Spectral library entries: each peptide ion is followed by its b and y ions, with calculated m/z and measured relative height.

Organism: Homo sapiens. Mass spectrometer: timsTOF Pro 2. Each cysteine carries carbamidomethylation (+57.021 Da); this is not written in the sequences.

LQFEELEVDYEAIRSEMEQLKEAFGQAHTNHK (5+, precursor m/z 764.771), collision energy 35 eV
242.15 100 b2
389.22 33 b3
499.26 35 y4
620.30 53 y11²⁺
647.30 17 b5
707.36 63 y6
760.39 39 b6
892.44 49 y8
988.50 38 b8
999.48 22 y17²⁺
1039.51 35 y9
1042.99 29 y18²⁺
1103.53 14 b9
1106.51 24 b18²⁺
1110.54 33 y10
1359.16 40 y23²⁺

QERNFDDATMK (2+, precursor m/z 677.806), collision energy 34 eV
278.15 100 y2
565.27 97 y5
790.35 55 b6
905.37 39 b7
941.40 56 y8
976.41 22 b8
1077.46 43 b9
1208.50 36 b10

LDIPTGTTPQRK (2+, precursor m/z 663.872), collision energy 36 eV
229.12 51 b2
528.33 38 y4
629.37 37 y5
730.42 41 y6
787.44 33 y7
799.42 63 b8
888.49 36 y8
985.54 100 y9
1024.53 59 b10

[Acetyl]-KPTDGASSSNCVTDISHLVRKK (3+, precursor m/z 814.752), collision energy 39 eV
268.17 32 b2
275.21 31 y2
431.31 35 y3
434.28 71 y7²⁺
490.82 100 y8²⁺
494.22 48 b10²⁺
530.38 21 y4
598.86 41 y10²⁺
643.46 24 y5
648.39 57 y11²⁺
728.41 38 y12²⁺
780.52 22 y6
828.95 44 y14²⁺
867.55 28 y7
872.46 27 y15²⁺
915.98 59 y16²⁺
980.01 65 y18²⁺
980.64 16 y8
1037.52 45 y19²⁺
1095.66 33 y9
1136.57 21 y21²⁺
1196.71 4 y10

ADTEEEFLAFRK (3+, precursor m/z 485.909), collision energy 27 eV
303.21 55 y2
450.28 71 y3
520.28 61 y8²⁺
521.32 55 y4
584.80 38 y9²⁺
634.40 32 y5
635.33 100 y10²⁺
675.25 36 b6
692.84 73 y11²⁺
781.47 47 y6
910.51 19 y7
935.40 18 b8
1039.56 4 y8

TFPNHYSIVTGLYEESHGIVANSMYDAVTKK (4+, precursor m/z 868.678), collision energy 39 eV
478.25 52 y8²⁺
546.36 49 y5
609.30 84 b11²⁺
661.39 69 y6
760.34 74 b6
824.45 84 y7
925.46 100 y17²⁺
955.49 94 y8
960.46 77 b8
1042.52 58 y9
1071.51 92 y19²⁺
1073.52 95 b19²⁺
1156.56 63 y21²⁺
1156.57 89 y10
1158.57 66 b21²⁺
1160.57 11 b10
1207.09 57 y22²⁺
1217.59 32 b11
1227.60 29 y11

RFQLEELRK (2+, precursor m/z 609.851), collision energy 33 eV
416.30 87 y3
545.32 71 b4
545.34 31 y4
674.36 56 b5
674.38 37 y5
787.47 36 y6
803.40 86 b6
915.53 51 y7
916.49 100 b7
1062.59 6 y8
1072.59 75 b8

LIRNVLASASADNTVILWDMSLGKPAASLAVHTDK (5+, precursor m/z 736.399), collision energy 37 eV
298.70 78 b5²⁺
497.32 98 b4
500.25 85 y4
513.31 65 b10²⁺
555.30 74 y11²⁺
596.39 78 b5
606.34 100 b12²⁺
619.35 61 y12²⁺
647.86 95 y13²⁺
663.36 25 b13²⁺
670.35 58 y6
704.40 67 y14²⁺
709.47 54 b6
713.89 83 b14²⁺
747.92 70 y15²⁺
763.42 94 b15²⁺
780.51 84 b7
813.44 45 y16²⁺
867.54 56 b8
870.47 33 y8
870.95 97 y17²⁺
938.58 63 b9
941.51 52 y9
963.99 86 y18²⁺
1012.54 37 y10
1020.53 69 y19²⁺
1025.61 28 b10
1077.07 51 y20²⁺
1096.65 6 b11
1109.59 23 y11
1126.61 58 y21²⁺
1177.13 60 y22²⁺
1211.67 53 b12
1234.15 35 y23²⁺
1325.72 42 b13
1407.80 45 y14
1494.83 27 y15
1525.83 33 b15